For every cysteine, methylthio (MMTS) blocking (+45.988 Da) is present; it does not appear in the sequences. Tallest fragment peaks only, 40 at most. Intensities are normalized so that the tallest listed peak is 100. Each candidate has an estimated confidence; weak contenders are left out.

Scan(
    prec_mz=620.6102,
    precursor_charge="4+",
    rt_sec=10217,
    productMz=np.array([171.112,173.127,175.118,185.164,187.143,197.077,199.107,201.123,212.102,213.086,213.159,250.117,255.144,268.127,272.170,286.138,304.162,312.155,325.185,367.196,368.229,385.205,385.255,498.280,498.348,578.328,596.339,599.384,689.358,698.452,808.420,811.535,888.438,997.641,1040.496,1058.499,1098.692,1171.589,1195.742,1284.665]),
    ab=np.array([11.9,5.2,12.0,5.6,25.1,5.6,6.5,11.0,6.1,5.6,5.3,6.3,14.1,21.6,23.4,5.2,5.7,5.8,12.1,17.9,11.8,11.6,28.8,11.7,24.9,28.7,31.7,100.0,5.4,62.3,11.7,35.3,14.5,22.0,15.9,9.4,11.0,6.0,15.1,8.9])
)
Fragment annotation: 175.12 -> y1 +R; 272.17 -> y2 +P; 385.26 -> y3 +L; 498.35 -> y4 +L; 599.38 -> y5 +T; 698.45 -> y6 +V; 811.54 -> y7 +L; 997.64 -> y9 +SV; 1098.69 -> y10 +T; 1195.74 -> y11 +P; 596.34 -> b6; 808.42 -> b8 +PD; 1058.50 -> b10 +YS; 1171.59 -> b11 +I; 1284.67 -> b12 +I; 368.23 -> y3-NH3; 578.33 -> b6-H2O; 1040.50 -> b10-H2O; 255.14 -> a3; 171.11 -> int. PT-CO; 173.13 -> int. TV-CO; 185.16 -> int. VL-CO; 199.11 -> int. PT; 201.12 -> int. TV; 212.10 -> int. PN; 213.09 -> int. PD; 213.16 -> int. VL; 268.13 -> int. PTS-H2O; 286.14 -> int. PTS; 312.16 -> int. VPD; 325.19 -> int. PNI; 385.21 -> int. PTSV
Peptide: APNITVPDYSIIPTSVLVTLLPR (confident)
Mods: none; Formula: C115H191N27O33; Monoisotopic mass: 2478.4098 Da; Precursor error: +0.8 ppm; Intensity explained: 86%; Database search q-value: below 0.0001; Protein match: Transcriptional activator of sulfur metabolism MET4 (MET4, P32389); Residues: 342-364; Neutral mass: 2478.412 Da; Stretches of unproven order: A1-V6, P7-D8, Y9-S10, S15-V16

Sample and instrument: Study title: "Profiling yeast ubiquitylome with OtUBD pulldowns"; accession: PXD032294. Source organism: Saccharomyces cerevisiae. Conditions of this sample: material: whole cell lysate, affinity pulldown eluate; medium: YPD; time: mid-exponential phase. Digestion enzyme: trypsin. The mass spectrometer used for acquisition was Q Exactive.